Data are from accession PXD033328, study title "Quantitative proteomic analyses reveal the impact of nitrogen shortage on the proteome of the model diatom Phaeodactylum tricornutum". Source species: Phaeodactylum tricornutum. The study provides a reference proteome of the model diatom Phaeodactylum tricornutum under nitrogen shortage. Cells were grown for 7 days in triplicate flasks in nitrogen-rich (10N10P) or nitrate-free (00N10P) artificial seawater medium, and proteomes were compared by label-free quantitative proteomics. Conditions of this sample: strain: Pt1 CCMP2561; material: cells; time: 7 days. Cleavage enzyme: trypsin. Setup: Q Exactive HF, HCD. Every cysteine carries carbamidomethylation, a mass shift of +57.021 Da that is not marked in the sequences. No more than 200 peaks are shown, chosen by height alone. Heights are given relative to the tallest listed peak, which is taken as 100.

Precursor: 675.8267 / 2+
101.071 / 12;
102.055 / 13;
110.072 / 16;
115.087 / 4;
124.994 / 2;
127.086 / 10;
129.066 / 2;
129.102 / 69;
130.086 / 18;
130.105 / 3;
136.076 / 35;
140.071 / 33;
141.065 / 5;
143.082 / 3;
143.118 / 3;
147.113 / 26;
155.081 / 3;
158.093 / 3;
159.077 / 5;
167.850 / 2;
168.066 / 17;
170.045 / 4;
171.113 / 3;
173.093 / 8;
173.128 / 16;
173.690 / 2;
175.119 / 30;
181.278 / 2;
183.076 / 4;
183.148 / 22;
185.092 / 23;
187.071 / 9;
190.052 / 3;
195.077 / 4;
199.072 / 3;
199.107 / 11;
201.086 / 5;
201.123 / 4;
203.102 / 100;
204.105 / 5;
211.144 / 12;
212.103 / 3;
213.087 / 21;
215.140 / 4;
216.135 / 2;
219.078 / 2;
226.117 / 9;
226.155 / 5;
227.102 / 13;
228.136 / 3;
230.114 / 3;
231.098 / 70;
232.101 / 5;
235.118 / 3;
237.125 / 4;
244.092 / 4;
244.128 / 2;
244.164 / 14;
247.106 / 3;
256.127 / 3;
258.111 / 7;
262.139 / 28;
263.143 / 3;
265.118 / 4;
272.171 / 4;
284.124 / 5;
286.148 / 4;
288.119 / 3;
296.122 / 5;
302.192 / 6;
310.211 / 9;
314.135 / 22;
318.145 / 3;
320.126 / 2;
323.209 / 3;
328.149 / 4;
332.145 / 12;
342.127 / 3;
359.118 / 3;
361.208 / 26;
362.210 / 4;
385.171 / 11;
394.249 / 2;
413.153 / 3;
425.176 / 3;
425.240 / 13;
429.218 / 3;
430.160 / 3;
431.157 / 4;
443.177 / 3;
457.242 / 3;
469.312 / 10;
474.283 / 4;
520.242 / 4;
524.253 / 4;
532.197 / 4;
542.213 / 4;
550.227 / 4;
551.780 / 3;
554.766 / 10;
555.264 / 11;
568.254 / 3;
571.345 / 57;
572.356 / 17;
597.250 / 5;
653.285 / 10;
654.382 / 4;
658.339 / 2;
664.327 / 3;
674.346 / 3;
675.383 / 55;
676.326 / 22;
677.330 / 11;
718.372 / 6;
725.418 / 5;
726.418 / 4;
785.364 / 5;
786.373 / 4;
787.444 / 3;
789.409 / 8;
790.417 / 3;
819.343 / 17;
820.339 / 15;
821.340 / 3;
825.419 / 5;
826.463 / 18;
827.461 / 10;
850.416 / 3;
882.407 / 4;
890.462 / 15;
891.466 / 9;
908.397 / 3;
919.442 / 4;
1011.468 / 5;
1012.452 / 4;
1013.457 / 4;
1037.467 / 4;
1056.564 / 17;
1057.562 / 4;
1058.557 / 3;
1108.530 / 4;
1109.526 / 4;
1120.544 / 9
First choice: TETETAM[Oxidation]PIVDK [0.99]
Formula: C56H95N13O23S
Backbone bonds with an ion: 9 of 11
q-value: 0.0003
Source protein: Uncharacterized protein (PHATRDRAFT_43598, B7FSS6)
Position in protein: 124-135
Taxon: Phaeodactylum tricornutum
Measured neutral mass: 1349.639 Da
Fragment ions:
- a2, 203.102
- b2, 231.098
- y1-H2O, 129.102
- y5, 571.345
- y2, 262.139
- y3, 361.208
- y1, 147.113
- b3-H2O, 314.135
- b2-H2O, 213.087
- y8-CH4SO, 826.463
- y1-NH3, 130.086
- y8, 890.462
- imm(E), 102.055
- int. PIVD, 425.240
- b3, 332.145
- y8-CH4SO iso1, 827.461
- y10, 1120.544
- y8 iso1, 891.466
- int. PIV, 310.211
- y7, 789.409
- y6, 718.372
- y7-CH4SO, 725.418
- b2 iso1, 232.101
- a2 iso1, 204.105
- y3 iso1, 362.210
- y6-CH4SO, 654.382
- y7-CH4SO iso1, 726.418
- b4-H2O, 443.177
- y1-H2O iso1, 130.105
- y7 iso1, 790.417
- y2 iso1, 263.143
- y10-H2O++, 551.780
- int. AM[Oxidation]PI, 429.218
- int. TAM[Oxidation], 320.126
- y2-H2O, 244.128